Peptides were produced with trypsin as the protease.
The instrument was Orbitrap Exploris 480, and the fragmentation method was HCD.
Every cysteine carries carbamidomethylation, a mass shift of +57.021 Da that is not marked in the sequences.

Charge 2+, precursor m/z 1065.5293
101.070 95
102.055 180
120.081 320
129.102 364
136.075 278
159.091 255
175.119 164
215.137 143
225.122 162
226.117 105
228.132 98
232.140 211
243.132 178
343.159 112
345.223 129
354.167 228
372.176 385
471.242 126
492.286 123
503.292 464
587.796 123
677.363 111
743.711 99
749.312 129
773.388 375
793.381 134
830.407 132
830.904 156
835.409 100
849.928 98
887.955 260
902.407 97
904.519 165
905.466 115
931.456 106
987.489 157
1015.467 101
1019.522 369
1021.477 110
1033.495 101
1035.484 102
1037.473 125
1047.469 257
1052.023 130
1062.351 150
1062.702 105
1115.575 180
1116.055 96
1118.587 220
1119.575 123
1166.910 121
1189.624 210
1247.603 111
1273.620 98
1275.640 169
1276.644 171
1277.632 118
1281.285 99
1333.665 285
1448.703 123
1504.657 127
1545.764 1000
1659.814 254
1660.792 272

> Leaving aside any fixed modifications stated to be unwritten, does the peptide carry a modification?
No, none to report.

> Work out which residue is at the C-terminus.
It is arginine (R).

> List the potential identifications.
1) ELEVNPDGSAVDNLNAFLGR - 99%

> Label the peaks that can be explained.
1545.764: y15, 372.176: b3, 773.388: y15++, 1019.522: y9, 120.081: imm. F, 1333.665: y13, 1659.814: y16, 354.167: b3-H2O, 1118.587: y10, 232.140: y2, 1189.624: y11, 102.055: a1, 243.132: b2, 1276.644: y12, 175.119: y1, 225.122: b2-H2O, 830.904: y16++ iso1, 215.137: a2, 830.407: y16++, 345.223: y3, 471.242: b4, 1448.703: y14, 492.286: y4, 343.159: int. EVN, 677.363: y6, 228.132: int. NL

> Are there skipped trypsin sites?
Zero missed sites.